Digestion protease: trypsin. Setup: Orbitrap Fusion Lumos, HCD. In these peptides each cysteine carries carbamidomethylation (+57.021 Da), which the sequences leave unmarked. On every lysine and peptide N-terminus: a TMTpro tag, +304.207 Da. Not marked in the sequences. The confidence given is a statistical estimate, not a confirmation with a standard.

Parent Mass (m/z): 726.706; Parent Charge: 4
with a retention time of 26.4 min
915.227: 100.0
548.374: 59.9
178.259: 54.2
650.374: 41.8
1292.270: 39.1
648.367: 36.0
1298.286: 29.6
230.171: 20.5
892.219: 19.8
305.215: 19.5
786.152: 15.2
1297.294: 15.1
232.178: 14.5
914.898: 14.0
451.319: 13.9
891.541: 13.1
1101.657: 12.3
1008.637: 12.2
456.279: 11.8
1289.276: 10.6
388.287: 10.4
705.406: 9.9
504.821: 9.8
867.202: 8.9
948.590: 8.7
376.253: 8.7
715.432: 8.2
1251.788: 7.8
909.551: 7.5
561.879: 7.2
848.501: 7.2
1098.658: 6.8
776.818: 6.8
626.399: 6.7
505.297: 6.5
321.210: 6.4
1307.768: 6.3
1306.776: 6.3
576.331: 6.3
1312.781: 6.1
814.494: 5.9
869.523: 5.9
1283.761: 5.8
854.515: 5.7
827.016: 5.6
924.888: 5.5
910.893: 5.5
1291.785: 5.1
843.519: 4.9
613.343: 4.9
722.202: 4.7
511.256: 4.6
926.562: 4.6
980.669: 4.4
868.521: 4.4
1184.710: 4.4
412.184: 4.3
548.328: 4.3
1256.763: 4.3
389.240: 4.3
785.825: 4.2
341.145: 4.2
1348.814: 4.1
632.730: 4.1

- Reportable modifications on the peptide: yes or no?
  The answer is no.

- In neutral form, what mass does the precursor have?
  2902.795 Da; that is (m/z − 1.00728) times 4.

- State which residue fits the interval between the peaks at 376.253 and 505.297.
  A residue mass of 129.043, that of glutamate (E), matches the observed gap of 129.044.

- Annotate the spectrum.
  {"y1": 451.319, "y2": 548.374, "y3": 980.669, "y5++": 561.879, "y6": 1251.788, "y6++": 626.399, "y7+++": 456.279, "y9++": 948.590, "y9+++": 632.730, "y12+++": 843.519, "b1": 376.253, "b2": 505.297, "b3": 576.331, "b4": 1008.637, "b4++": 504.821, "b7++": 827.016, "b8++": 891.541, "b11+++": 786.152, "y7-H2O": 1348.814, "a3": 548.328, "precursor-H2O++++": 722.202, "whole tag": 305.215}

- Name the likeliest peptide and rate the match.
  AEAKPKDEAAKPK
Est. probability: 0.99

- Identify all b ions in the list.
  b1, b2, b3, b4, b7, b8 and b11.

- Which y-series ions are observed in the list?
  y1, y2, y3, y5, y6, y7, y9 and y12.

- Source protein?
  Titin (Ttn, A2ASS6), residues 12847 to 12859.

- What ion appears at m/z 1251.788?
  Ion y6 is the peak at m/z 1251.788: the last 6 residues (EAAKPK), charge 1+.